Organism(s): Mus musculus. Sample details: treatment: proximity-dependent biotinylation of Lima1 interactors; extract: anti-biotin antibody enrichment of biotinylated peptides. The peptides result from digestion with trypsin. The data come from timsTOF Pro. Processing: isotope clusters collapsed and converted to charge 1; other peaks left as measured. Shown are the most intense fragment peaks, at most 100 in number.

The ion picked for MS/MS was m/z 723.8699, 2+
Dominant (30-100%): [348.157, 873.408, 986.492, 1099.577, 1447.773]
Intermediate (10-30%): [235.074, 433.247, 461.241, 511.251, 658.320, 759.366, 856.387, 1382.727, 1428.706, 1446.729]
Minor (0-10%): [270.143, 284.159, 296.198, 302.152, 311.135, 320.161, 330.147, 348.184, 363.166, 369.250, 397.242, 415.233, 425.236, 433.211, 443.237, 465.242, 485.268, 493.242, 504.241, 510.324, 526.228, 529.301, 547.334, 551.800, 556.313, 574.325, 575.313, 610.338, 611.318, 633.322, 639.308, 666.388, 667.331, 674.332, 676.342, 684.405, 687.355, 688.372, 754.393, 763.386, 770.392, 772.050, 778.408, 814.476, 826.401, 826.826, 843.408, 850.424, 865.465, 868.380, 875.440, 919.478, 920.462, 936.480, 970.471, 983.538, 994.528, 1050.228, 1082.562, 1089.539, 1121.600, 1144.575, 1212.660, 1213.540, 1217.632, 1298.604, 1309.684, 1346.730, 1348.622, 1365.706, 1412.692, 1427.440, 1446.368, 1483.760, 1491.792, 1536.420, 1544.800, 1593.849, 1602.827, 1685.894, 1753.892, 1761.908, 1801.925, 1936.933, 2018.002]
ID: M(+15.99)SLIINTFYSNK 0.99
PTMs: oxidation on M1
Monoisotopic mass: 1445.7225 Da
Precursor mass error: +1.9 ppm
Backbone bonds with an ion: 8 of 11
Precursor neutral mass: 1445.725 Da
Identified fragments:
235.074,b2
284.159,b3-64
320.161,a3
330.147,b3-18
348.157,b3
348.184,y3
363.166,internal NTF
397.242,b4-64
433.247,a4
443.237,b4-18
461.241,b4
493.242,y4-18
510.324,b5-64
511.251,y4
526.228,internal NTFY
556.313,b5-18
574.325,b5
658.320,y5
688.372,b6
759.366,y6
856.387,y7-17
873.408,y7
936.480,b8
986.492,y8
1099.577,y9
1212.660,y10
1446.729,precursor